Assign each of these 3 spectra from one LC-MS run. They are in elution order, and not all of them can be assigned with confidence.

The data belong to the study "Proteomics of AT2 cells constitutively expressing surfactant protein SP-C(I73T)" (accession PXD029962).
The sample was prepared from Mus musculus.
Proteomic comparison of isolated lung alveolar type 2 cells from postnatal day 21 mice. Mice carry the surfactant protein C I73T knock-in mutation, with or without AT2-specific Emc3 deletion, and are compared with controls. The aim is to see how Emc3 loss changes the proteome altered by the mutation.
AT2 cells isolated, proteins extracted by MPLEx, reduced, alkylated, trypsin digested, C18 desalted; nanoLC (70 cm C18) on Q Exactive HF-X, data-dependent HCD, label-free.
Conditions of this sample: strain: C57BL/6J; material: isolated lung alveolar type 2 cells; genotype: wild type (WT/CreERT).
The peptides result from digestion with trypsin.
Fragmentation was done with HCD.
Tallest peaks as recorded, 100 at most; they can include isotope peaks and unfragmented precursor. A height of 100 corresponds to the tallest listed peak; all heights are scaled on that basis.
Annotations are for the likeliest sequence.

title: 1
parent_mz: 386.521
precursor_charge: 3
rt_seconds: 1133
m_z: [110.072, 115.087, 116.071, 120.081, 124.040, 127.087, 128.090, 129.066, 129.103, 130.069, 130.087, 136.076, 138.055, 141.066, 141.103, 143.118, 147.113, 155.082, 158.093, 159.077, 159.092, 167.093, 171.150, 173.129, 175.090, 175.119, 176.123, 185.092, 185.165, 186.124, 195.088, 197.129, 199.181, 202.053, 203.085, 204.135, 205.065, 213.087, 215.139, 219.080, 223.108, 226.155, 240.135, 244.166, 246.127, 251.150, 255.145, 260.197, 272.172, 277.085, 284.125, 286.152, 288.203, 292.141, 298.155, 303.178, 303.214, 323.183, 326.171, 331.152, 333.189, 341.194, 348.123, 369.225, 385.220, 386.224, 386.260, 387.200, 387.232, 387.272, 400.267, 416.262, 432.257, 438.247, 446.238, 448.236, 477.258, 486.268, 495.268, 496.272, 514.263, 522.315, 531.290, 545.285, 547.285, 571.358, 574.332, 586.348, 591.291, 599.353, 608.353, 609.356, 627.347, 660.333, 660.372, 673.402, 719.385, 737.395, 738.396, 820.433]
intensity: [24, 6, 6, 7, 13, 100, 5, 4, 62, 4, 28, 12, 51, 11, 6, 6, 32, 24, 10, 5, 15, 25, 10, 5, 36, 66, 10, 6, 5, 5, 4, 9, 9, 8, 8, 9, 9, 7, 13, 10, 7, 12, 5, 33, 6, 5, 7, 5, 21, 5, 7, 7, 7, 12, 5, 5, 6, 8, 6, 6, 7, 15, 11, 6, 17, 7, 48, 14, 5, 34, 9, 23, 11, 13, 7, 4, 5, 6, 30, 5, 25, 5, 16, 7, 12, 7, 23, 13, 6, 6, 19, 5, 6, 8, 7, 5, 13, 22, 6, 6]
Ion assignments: 147.113 [y1]; 341.194 [y2]; 438.247 [y3]; 495.268 [y4]; 608.353 [y5]; 737.395 [y6]; 203.085 [b2]; 129.103 [y1-H2O]; 130.087 [y1-NH3]; 323.183 [y2-H2O]; 477.258 [y4-H2O]; 719.385 [y6-H2O]; 820.433 [y7-CH4SO]; 175.090 [a2]; 246.127 [a3]; 348.123 [int(AM[+15.9949]E)]; 110.072 [imm H]; 496.272 [y4 iso1]; 609.356 [y5 iso1]; 738.396 [y6 iso1]
Best hit: AMAM[+15.9949]ELGPH[+57.0215]K - 0.70; else AM[+15.9949]AMELGPH[+57.0215]K - 0.05; else something unlisted - 0.25
Measured neutral mass: 1156.541 Da

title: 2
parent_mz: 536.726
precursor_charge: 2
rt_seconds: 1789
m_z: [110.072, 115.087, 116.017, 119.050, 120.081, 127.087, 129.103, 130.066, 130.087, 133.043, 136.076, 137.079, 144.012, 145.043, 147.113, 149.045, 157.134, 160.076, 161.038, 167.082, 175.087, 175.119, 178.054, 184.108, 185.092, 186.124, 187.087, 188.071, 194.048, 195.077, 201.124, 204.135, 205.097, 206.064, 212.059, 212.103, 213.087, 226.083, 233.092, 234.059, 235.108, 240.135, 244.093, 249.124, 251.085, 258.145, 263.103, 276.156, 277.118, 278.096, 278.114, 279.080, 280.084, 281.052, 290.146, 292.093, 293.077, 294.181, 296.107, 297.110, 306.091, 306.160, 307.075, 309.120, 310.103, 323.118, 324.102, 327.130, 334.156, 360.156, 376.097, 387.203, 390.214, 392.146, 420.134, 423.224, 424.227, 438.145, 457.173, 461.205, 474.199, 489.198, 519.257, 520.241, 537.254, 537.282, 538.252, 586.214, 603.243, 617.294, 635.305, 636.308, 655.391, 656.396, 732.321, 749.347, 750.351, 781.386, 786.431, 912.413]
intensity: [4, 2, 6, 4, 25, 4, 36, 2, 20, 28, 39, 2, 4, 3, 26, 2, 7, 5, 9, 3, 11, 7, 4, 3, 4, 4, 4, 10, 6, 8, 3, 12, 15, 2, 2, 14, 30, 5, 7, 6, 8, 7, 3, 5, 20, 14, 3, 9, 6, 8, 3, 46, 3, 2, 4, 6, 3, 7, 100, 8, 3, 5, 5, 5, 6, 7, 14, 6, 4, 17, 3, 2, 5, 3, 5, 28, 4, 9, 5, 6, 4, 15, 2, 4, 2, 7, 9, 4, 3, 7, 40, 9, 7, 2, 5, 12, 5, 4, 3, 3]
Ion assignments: 147.113 [y1]; 276.156 [y2]; 423.224 [y3]; 635.305 [y5]; 749.347 [y6]; 912.413 [y7]; 324.102 [b2]; 438.145 [b3]; 129.103 [y1-H2O]; 130.087 [y1-NH3]; 258.145 [y2-H2O]; 520.241 [y4-H2O]; 617.294 [y5-H2O]; 732.321 [y6-NH3]; 306.091 [b2-H2O]; 420.134 [b3-H2O]; 133.043 [a1]; 296.107 [a2]; 184.108 [int(NP-CO)]; 185.092 [int(PD-CO)]; 212.103 [int(NP)]; 213.087 [int(PD)]; 235.108 [int(DF-CO)]; 249.124 [int(FE-CO)]; 263.103 [int(DF)]; 277.118 [int(FE)]; 278.114 [int(YN)]; 327.130 [int(NPD)]; 360.156 [int(PDF)]; 392.146 [int(DFE)]; 474.199 [int(NPDF)]; 489.198 [int(PDFE)]; 120.081 [imm F]; 136.076 [imm Y]; 137.079 [imm Y iso1]; 297.110 [a2 iso1]; 424.227 [y3 iso1]; 636.308 [y5 iso1]; 750.351 [y6 iso1]
Best hit: C[+57.0215]YNPDFEK - 0.99
Calculated monoisotopic mass: 1071.4331 Da
Cleavages seen: 6 of 7
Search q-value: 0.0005
Measured neutral mass: 1071.437 Da
Residues whose order the peaks leave open: P4-D5

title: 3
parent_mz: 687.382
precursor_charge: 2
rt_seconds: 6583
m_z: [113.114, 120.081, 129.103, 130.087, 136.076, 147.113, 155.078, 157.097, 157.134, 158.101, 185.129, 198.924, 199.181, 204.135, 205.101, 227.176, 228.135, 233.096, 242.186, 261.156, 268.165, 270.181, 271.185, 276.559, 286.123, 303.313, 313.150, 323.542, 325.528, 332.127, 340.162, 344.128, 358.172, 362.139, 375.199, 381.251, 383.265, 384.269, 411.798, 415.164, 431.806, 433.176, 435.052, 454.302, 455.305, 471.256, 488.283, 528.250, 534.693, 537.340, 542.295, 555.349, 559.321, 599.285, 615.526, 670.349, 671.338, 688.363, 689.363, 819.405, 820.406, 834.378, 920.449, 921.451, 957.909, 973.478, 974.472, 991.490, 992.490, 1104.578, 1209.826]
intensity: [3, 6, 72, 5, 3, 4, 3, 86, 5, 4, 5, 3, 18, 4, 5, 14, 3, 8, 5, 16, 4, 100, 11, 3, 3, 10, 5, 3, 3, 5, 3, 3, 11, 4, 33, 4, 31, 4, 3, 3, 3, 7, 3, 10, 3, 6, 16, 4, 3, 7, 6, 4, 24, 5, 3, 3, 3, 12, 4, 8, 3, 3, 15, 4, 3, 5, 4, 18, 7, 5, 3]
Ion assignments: 147.113 [y1]; 204.135 [y2]; 261.156 [y3]; 375.199 [y4]; 488.283 [y5]; 559.321 [y6]; 819.405 [y8]; 920.449 [y9]; 991.490 [y10]; 1104.578 [y11]; 157.097 [b1]; 270.181 [b2]; 383.265 [b3]; 454.302 [b4]; 555.349 [b5]; 130.087 [y1-NH3]; 358.172 [y4-NH3]; 471.256 [y5-NH3]; 542.295 [y6-NH3]; 670.349 [y7-H2O]; 671.338 [y7-NH3]; 973.478 [y10-H2O]; 537.340 [b5-H2O]; 129.103 [a1]; 242.186 [a2]; 157.134 [int(LA-CO)]; 185.129 [int(LA)]; 199.181 [int(LL-CO)]; 205.101 [int(TM-CO)]; 227.176 [int(LL)]; 228.135 [int(LN)]; 233.096 [int(TM)]; 332.127 [int(MEA)]; 344.128 [int(TME-H2O)]; 362.139 [int(TME)]; 433.176 [int(ATME)]; 158.101 [b1 iso1]; 271.185 [b2 iso1]; 384.269 [b3 iso1]; 455.305 [b4 iso1]; 820.406 [y8 iso1]; 921.451 [y9 iso1]; 992.490 [y10 iso1]
Best hit: [+43.0058]-LLLATMEALNGGK - 0.90
Calculated monoisotopic mass: 1372.7384 Da
Cleavages seen: 11 of 12
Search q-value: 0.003
Measured neutral mass: 1372.749 Da
Residues whose order the peaks leave open: M6-E7